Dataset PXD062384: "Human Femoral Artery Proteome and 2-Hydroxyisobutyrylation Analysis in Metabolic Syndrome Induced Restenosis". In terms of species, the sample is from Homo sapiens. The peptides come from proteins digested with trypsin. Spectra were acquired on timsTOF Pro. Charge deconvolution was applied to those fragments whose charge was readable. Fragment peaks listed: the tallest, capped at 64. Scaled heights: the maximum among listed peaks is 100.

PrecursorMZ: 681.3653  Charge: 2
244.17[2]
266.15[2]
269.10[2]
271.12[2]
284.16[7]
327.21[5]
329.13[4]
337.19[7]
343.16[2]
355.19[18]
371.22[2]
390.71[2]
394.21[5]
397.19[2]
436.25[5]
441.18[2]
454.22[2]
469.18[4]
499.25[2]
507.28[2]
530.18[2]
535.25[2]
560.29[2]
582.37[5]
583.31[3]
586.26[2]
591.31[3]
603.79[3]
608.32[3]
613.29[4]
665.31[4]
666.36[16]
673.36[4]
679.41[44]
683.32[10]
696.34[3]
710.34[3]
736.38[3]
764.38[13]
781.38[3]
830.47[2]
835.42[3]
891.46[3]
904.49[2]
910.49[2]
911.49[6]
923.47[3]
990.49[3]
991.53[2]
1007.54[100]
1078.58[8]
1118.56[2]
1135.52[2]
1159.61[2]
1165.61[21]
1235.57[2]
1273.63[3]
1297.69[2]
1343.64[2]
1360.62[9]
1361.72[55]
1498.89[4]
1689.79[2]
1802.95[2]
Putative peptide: PVSAPC(+57.02)APPLQPK - 99%
Molecular formula: C61H100N16O17S | Explained intensity: 55% | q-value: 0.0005 | Protein match: Lipoma-preferred partner (LPP, Q93052) | Position in protein: 359-371 | Neutral mass: 1360.716 Da
Fragment matches: 244.17 is y2; 582.37 is y5; 679.41 is y6; 910.49 is y8; 1007.54 is y9; 1078.58 is y10; 1165.61 is y11; 583.31 is y11++; 284.16 is b3; 355.19 is b4; 683.32 is b7; 990.49 is b10; 1118.56 is b11; 266.15 is b3-H2O; 337.19 is b4-H2O; 665.31 is b7-H2O; 327.21 is a4; 329.13 is APC(+57.02) internal